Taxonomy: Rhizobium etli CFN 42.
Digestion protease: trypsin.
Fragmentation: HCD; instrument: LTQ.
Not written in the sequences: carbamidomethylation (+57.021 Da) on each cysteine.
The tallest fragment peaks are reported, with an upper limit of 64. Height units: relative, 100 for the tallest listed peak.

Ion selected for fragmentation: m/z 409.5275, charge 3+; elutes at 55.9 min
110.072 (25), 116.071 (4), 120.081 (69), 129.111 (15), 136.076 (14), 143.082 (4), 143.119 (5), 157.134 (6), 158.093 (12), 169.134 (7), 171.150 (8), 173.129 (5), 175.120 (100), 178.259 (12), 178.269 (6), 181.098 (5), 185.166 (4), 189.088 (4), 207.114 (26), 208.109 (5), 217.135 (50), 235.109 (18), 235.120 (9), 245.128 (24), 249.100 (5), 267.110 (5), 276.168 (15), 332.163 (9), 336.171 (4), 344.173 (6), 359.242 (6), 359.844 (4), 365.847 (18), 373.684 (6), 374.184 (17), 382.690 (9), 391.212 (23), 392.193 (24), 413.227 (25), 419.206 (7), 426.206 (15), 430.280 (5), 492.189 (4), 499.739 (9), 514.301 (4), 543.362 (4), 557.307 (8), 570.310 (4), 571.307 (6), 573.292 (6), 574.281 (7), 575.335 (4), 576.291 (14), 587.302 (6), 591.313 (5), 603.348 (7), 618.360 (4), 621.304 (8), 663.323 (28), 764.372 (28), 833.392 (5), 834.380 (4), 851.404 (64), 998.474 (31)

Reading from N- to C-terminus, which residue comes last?
Arginine (R).

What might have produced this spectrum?
MPFSTSYHTR (prob. 99%)

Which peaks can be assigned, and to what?
175.12 y1; 120.08 immonium F; 851.40 y7; 217.14 int. PF-CO; 998.47 y8; 764.37 y6; 663.32 y5; 207.11 int. FS-CO; 110.07 immonium H; 413.23 y3; 245.13 int. PF; 235.11 int. FS; 365.85 y9(3+); 276.17 y2; 426.21 y7(2+); 136.08 immonium Y; 576.29 y4; 158.09 y1-NH3; 332.16 y5(2+); 499.74 y8(2+); 382.69 y6(2+); 373.68 y6-H2O(2+); 833.39 y7-H2O; 834.38 y7-NH3; 189.09 int. ST